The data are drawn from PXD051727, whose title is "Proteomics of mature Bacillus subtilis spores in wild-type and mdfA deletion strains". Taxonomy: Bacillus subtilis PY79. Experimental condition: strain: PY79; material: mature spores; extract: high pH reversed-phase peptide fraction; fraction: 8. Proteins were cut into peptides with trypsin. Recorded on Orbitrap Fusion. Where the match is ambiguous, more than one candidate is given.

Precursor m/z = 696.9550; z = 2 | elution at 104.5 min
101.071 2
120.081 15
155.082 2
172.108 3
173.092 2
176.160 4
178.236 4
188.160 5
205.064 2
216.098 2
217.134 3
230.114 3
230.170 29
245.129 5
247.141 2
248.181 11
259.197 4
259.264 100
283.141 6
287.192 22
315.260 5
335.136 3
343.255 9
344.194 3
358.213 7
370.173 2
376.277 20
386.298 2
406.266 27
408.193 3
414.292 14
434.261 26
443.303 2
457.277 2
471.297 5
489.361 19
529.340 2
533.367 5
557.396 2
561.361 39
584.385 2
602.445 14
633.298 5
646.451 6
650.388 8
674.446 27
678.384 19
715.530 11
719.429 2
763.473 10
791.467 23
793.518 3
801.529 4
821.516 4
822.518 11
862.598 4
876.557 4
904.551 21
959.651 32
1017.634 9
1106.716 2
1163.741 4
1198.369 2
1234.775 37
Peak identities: 376.277 is y1; 489.361 is y2; 602.445 is y3; 715.530 is y4; 862.598 is y5; 959.651 is y6; 1106.716 is y7; 287.192 is b1; 434.261 is b2; 678.384 is b4; 791.467 is b5; 904.551 is b6; 1017.634 is b7; 259.197 is a1; 406.266 is a2; 650.388 is a4; 763.473 is a5; 876.557 is a6; 358.213 is PFL internal; 471.297 is PFLL internal; 584.385 is PFLLL internal; 120.081 is Imm-F; 230.170 is tag ion
Proposed peptides: {"[TMT6plex]-GFPFLLLK[TMT6plex]": "99%"}
Modifications: a TMT 6/10/11-plex tag on the N-terminus and a TMT 6/10/11-plex tag on K8 | Precursor error: +0.6 ppm | Share of listed intensity explained: 49% | Bonds covered: 7 of 7 | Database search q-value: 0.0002 | Protein: Uncharacterized protein YqfD (yqfD, P54469) | Taxon: Bacillus subtilis | Neutral mass: 1391.895 Da | Order taken from the database: none